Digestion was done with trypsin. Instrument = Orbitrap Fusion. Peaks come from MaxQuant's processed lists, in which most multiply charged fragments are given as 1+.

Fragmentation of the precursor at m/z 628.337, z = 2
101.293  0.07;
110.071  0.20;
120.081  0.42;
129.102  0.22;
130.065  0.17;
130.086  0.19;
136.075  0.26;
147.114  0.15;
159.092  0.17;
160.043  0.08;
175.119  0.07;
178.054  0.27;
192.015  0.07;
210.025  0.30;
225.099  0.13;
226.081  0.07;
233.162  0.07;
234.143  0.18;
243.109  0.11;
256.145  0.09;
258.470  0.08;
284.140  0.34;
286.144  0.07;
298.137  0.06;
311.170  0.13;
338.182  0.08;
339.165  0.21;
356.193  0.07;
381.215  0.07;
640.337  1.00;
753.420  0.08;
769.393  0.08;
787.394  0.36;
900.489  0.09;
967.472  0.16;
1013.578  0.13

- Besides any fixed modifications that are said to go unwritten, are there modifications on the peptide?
  No, none.

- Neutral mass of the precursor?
  Using (m/z − 1.00728) × 2, the mass is 1254.659 Da.

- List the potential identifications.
  * QNLLFSATFSK (99%)

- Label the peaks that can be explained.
  y6 (640.337); Imm-F (120.081); y7 (787.394); y1-H2O (129.102); b3-NH3 (339.165); y1-NH3 (130.086); y2 (234.143); y1 (147.114); b2-H2O (225.099); y9 (1013.578); b2 (243.109); y8 (900.489); b3-H2O (338.182); y7-H2O (769.393); b3 (356.193); b2-NH3 (226.081); y3 (381.215)

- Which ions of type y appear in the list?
  y1, y2, y3, y6, y7, y8 and y9.

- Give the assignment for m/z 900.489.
  The peak at m/z 900.489 comes from y8, that is, the last 8 residues (LFSATFSK), charge 1+.

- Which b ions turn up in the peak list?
  b2 and b3.

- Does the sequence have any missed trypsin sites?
  None present.